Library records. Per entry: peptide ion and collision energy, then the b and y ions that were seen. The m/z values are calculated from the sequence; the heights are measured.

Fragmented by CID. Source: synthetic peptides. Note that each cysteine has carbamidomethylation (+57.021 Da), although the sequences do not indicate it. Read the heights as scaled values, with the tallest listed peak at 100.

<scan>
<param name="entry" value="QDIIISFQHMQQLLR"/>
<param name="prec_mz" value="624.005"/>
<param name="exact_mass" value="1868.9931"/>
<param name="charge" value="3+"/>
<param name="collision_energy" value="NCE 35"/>
<moz>175.119 201.147 244.093 288.203 329.206 357.177 401.287 463.255 470.261 527.285 529.346 541.785 583.345 600.819 607.305 644.335 657.404 670.377 671.335 700.877 735.364 757.419 788.445 791.906 813.961 817.445 848.448 871.475 925.504 1053.562 1082.563 1200.631 1287.663 1341.662</moz>
<ab>1 1 2 1 1 6 1 9 3 4 3 1 1 17 2 100 5 1 1 97 1 45 6 1 34 1 1 4 4 1 1 1 1 1</ab>
<ion>"y1" "y3²⁺" "b2" "y2" "y5²⁺" "b3" "y3" "y7²⁺" "b4" "y8²⁺" "y4" "b9²⁺" "b5" "y9²⁺" "b10²⁺" "y10²⁺" "y5" "b6" "b11²⁺" "y11²⁺" "b12²⁺" "y12²⁺" "y6" "b13²⁺" "y13²⁺" "b7" "b14²⁺" "y14²⁺" "y7" "y8" "b9" "y9" "y10" "b11"</ion>
</scan>

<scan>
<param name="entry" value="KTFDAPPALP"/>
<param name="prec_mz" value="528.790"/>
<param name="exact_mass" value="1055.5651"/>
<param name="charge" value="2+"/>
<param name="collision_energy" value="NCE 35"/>
<moz>229.155 230.150 282.145 300.192 377.218 379.198 397.245 414.716 471.258 492.245 494.297 563.282 565.334 660.335 680.361 757.388 827.430 828.425 928.477 941.509</moz>
<ab>10 2 1 2 1 3 7 6 53 7 14 9 2 5 1 1 3 22 2 100</ab>
<ion>"y2" "b2" "b5²⁺" "y3" "b3" "b7²⁺" "y4" "b8²⁺" "b9²⁺" "b4" "y5" "b5" "y6" "b6" "y7" "b7" "y8" "b8" "y9" "b9"</ion>
</scan>

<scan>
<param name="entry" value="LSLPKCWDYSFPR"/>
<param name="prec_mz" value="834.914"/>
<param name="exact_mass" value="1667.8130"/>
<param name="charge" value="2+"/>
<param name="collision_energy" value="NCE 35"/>
<moz>272.172 314.207 350.197 411.260 419.240 443.236 485.725 500.750 506.272 539.355 565.740 582.281 629.787 669.336 678.314 699.332 699.386 734.856 747.858 778.372 784.362 885.465 970.442 1000.492 1130.472 1163.555 1250.587 1258.567 1355.620 1397.656 1468.704 1494.709 1555.736</moz>
<ab>2 1 1 1 2 1 1 1 3 1 1 1 4 37 100 3 3 24 1 6 7 2 15 16 29 1 1 4 18 2 1 1 1</ab>
<ion>"y2" "b3" "b6²⁺" "b4" "y3" "b7²⁺" "y7²⁺" "b8²⁺" "y4" "b5" "y8²⁺" "b9²⁺" "y9²⁺" "y5" "y10²⁺" "b11²⁺" "b6" "y11²⁺" "b12²⁺" "y12²⁺" "y6" "b7" "y7" "b8" "y8" "b9" "b10" "y9" "y10" "b11" "y11" "b12" "y12"</ion>
</scan>

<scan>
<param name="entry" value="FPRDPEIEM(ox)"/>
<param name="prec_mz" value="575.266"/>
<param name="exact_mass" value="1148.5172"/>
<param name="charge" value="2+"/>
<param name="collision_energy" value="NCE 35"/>
<moz>166.053 245.128 295.096 307.158 401.230 408.180 428.222 453.205 492.743 501.732 516.257 537.222 613.309 634.275 742.352 749.302 855.436 905.403 984.479 1002.456</moz>
<ab>9 1 21 1 4 10 3 1 22 14 25 1 1 18 29 3 100 5 72 2</ab>
<ion>"y1" "b2" "y2" "b5²⁺" "b3" "y3" "b7²⁺" "y7²⁺" "b8²⁺" "y8²⁺" "b4" "y4" "b5" "y5" "b6" "y6" "b7" "y7" "b8" "y8"</ion>
</scan>

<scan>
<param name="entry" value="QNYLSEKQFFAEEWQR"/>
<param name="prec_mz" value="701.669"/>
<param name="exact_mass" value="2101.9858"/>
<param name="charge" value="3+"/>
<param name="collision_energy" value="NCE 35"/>
<moz>243.109 245.132 303.178 309.653 374.175 406.172 409.693 432.217 483.227 489.257 496.246 519.256 556.762 569.780 606.288 618.299 620.791 643.314 678.833 684.838 735.331 743.354 747.342 749.360 792.876 807.875 818.379 849.418 863.426 900.915 930.949 964.944 965.448 987.971 991.484 1112.516 1138.553 1240.575 1285.621 1356.658 1485.701 1497.712 1800.823</moz>
<ab>4 1 10 1 2 9 6 1 12 40 2 7 7 11 4 40 18 7 10 26 13 8 70 21 46 10 100 52 6 6 69 6 59 5 2 20 4 4 1 1 1 1 1</ab>
<ion>"b2" "y3²⁺" "y2" "y4²⁺" "y5²⁺" "b3" "y6²⁺" "b7²⁺" "y7²⁺" "y3" "b8²⁺" "b4" "y8²⁺" "b9²⁺" "b5" "y4" "y9²⁺" "b10²⁺" "b11²⁺" "y10²⁺" "b6" "b12²⁺" "y5" "y11²⁺" "y12²⁺" "b13²⁺" "y6" "y13²⁺" "b7" "b14²⁺" "y14²⁺" "b15²⁺" "y7" "y15²⁺" "b8" "y8" "b9" "y9" "b10" "b11" "b12" "y11" "b14"</ion>
</scan>

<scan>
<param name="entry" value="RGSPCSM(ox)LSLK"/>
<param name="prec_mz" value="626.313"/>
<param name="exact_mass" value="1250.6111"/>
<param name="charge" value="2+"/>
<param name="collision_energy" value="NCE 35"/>
<moz>214.130 260.197 279.626 301.162 347.229 396.660 398.215 453.202 460.313 476.236 496.718 519.752 553.260 558.245 607.348 645.277 694.380 792.313 854.411 905.397 951.464 992.429 1038.496 1095.517 1105.513</moz>
<ab>3 25 2 11 41 5 3 11 16 1 25 6 5 22 3 13 6 35 1 46 11 68 3 8 100</ab>
<ion>"b2" "y2" "b5²⁺" "b3" "y3" "b7²⁺" "b4" "b8²⁺" "y4" "y8²⁺" "b9²⁺" "y9²⁺" "b10²⁺" "b5" "y5" "b6" "y6" "b7" "y7" "b8" "y8" "b9" "y9" "y10" "b10"</ion>
</scan>

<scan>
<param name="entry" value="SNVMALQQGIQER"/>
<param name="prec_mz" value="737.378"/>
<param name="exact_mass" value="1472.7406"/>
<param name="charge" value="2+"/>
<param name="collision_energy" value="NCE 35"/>
<moz>202.082 301.151 304.162 365.696 432.191 432.220 486.267 503.228 521.786 545.304 587.306 602.326 616.312 636.840 693.862 730.384 744.371 858.443 872.429 929.451 971.527 1042.535 1042.564 1170.594 1173.604 1272.673 1299.636</moz>
<ab>1 15 17 1 81 81 10 19 1 18 11 92 39 27 1 43 11 66 48 10 43 100 100 26 20 1 17</ab>
<ion>"b2" "b3" "y2" "y6²⁺" "b4" "y3" "y8²⁺" "b5" "y9²⁺" "y4" "y10²⁺" "y5" "b6" "y11²⁺" "y12²⁺" "y6" "b7" "y7" "b8" "b9" "y8" "b10" "y9" "b11" "y10" "y11" "b12"</ion>
</scan>

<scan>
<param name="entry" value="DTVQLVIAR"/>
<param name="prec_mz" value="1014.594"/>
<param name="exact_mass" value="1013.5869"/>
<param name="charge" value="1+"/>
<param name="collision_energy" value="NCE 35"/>
<moz>316.150 359.240 444.209 458.309 557.293 571.393 656.361 699.451 769.445 798.520 840.483 899.567</moz>
<ab>1 1 2 2 9 2 7 1 2 3 1 100</ab>
<ion>"b3" "y3" "b4" "y4" "b5" "y5" "b6" "y6" "b7" "y7" "b8" "y8"</ion>
</scan>

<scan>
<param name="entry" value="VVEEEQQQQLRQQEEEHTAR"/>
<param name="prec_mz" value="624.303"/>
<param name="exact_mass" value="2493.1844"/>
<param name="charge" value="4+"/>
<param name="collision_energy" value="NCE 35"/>
<moz>175.119 199.144 205.107 246.156 248.121 291.135 307.156 328.187 333.821 347.204 371.678 376.507 428.541 457.229 466.236 484.263 500.228 551.608 564.257 586.272 594.294 613.305 636.981 642.308 684.349 698.850 714.330 742.348 750.352 812.408 826.909 842.389 871.390 876.929 890.938 941.451 954.967 970.448 999.449 1005.972 1019.488 1074.501 1084.010 1098.506 1127.508 1211.590 1367.691</moz>
<ab>1 99 1 3 1 1 4 29 1 10 4 1 36 24 37 11 5 100 9 30 97 18 55 20 2 18 18 11 2 1 20 13 7 3 22 7 15 7 4 2 15 1 1 3 4 4 1</ab>
<ion>"y1" "b2" "y5³⁺" "y2" "y6³⁺" "y7³⁺" "y5²⁺" "b3" "y8³⁺" "y3" "y6²⁺" "y9³⁺" "y10³⁺" "b4" "y11³⁺" "y4" "y8²⁺" "y13³⁺" "y9²⁺" "b5" "y14³⁺" "y5" "y15³⁺" "y10²⁺" "b11²⁺" "y11²⁺" "b6" "y6" "b18³⁺" "b13²⁺" "y13²⁺" "b7" "y7" "b14²⁺" "y14²⁺" "b15²⁺" "y15²⁺" "b8" "y8" "b16²⁺" "y16²⁺" "b17²⁺" "y17²⁺" "b9" "y9" "b10" "b11"</ion>
</scan>

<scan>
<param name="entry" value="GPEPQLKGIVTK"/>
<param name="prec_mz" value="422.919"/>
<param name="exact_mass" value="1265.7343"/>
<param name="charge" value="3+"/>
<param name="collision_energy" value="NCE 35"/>
<moz>147.113 155.081 174.118 248.160 259.171 284.124 323.218 347.229 375.711 379.760 381.177 404.222 443.790 460.313 460.764 492.316 509.235 510.298 517.334 556.837 560.822 605.364 622.320 645.429 750.414 758.513 807.436 886.572 920.520 983.625 1019.588</moz>
<ab>1 20 1 2 1 14 3 3 1 4 1 76 2 1 1 100 1 1 9 79 1 4 3 2 1 1 1 1 1 1 1</ab>
<ion>"y1" "b2" "y3²⁺" "y2" "y5²⁺" "b3" "y6²⁺" "y3" "b7²⁺" "y7²⁺" "b4" "b8²⁺" "y8²⁺" "y4" "b9²⁺" "y9²⁺" "b5" "b10²⁺" "y5" "y10²⁺" "b11²⁺" "y11²⁺" "b6" "y6" "b7" "y7" "b8" "y8" "b9" "y9" "b10"</ion>
</scan>

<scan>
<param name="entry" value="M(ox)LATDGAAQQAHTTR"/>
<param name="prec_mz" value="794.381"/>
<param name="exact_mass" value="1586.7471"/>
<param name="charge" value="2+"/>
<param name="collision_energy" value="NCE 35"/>
<moz>261.127 276.167 332.164 377.214 421.217 433.212 456.736 492.254 514.273 520.765 548.238 585.310 605.260 628.803 664.321 676.297 713.369 747.334 841.427 875.393 912.465 983.502 1003.451 1040.523 1074.488 1155.550 1211.547 1256.598 1312.595 1327.635 1413.643</moz>
<ab>20 9 17 40 3 5 2 1 51 17 27 48 1 14 48 8 45 10 49 2 50 12 13 100 10 24 31 43 11 14 1</ab>
<ion>"b2" "y2" "b3" "y3" "y7²⁺" "b4" "y8²⁺" "y9²⁺" "y4" "y10²⁺" "b5" "y5" "b6" "y12²⁺" "y13²⁺" "b7" "y6" "b8" "y7" "b9" "y8" "y9" "b10" "y10" "b11" "y11" "b12" "y12" "b13" "y13" "b14"</ion>
</scan>